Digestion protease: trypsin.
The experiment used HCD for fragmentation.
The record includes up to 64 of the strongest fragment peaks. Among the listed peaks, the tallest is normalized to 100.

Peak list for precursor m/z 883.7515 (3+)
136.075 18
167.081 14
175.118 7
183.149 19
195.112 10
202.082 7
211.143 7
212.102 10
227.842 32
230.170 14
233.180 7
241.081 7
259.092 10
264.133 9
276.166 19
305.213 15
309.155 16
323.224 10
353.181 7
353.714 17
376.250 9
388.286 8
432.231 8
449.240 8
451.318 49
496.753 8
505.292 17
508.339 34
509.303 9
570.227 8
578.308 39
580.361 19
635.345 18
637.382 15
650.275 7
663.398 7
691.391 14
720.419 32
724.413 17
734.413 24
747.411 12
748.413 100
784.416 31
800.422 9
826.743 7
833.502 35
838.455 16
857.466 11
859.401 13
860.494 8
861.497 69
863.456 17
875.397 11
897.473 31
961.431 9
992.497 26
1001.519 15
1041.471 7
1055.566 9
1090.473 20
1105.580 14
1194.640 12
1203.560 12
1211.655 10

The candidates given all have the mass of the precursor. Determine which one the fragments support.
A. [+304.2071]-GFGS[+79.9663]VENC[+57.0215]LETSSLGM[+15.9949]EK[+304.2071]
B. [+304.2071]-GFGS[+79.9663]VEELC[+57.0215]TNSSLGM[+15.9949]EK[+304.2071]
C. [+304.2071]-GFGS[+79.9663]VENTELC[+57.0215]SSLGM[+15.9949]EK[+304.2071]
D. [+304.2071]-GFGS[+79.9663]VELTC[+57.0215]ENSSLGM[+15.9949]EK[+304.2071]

B, i.e. [+304.2071]-GFGS[+79.9663]VEELC[+57.0215]TNSSLGM[+15.9949]EK[+304.2071].

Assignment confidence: 98%
What each peak is: 305.213 intact tag; 451.318 y1; 509.303 b2; 580.361 y2; 635.345 b4-H3PO4; 663.398 y3-CH4SO; 720.419 y4-CH4SO; 734.413 b5-H3PO4; 784.416 y4; 833.502 y5-CH4SO; 863.456 b6-H3PO4; 961.431 b6; 992.497 b7-H3PO4; 1090.473 b7; 1105.580 b8-H3PO4; 1203.560 b8